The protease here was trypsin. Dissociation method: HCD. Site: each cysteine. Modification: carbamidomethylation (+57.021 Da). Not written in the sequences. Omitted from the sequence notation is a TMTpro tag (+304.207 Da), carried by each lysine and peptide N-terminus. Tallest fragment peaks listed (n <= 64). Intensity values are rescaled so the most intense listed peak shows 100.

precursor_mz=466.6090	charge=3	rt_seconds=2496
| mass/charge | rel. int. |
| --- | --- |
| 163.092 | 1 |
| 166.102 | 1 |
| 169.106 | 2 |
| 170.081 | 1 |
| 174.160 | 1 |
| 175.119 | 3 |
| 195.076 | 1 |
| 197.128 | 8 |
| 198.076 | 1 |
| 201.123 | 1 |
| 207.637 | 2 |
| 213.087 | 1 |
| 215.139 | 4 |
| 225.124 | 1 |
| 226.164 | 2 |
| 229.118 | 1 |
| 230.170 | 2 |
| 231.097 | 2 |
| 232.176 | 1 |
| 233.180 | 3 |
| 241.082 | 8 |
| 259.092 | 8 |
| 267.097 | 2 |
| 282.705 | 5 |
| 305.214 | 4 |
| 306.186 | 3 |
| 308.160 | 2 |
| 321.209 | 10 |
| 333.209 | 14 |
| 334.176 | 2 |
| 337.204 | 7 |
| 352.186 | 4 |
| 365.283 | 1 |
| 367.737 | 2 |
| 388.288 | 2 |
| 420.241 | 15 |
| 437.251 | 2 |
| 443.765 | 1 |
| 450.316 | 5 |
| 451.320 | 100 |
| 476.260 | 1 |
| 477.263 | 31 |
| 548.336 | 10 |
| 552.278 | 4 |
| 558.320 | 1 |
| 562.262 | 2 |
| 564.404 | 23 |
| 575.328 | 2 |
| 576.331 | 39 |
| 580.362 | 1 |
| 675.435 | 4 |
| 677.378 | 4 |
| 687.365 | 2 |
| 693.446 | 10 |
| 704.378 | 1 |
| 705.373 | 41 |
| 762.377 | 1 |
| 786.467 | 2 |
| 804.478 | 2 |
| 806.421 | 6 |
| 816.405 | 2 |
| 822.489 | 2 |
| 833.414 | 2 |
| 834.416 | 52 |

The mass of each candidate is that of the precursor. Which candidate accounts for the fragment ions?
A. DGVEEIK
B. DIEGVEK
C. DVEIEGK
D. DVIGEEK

A

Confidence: high, 99%
Fragment matches: 451.320 [y1] | 226.164 [y1^2] | 564.404 [y2] | 282.705 [y2^2] | 693.446 [y3] | 822.489 [y4] | 420.241 [b1] | 477.263 [b2] | 576.331 [b3] | 705.373 [b4] | 834.416 [b5] | 675.435 [y3-H2O] | 804.478 [y4-H2O] | 558.320 [b3-H2O] | 687.365 [b4-H2O] | 816.405 [b5-H2O] | 548.336 [a3] | 677.378 [a4] | 806.421 [a5] | 201.123 [internal VE-CO] | 229.118 [internal VE] | 231.097 [internal EE-CO] | 241.082 [internal EE-H2O] | 259.092 [internal EE] | 305.214 [whole tag]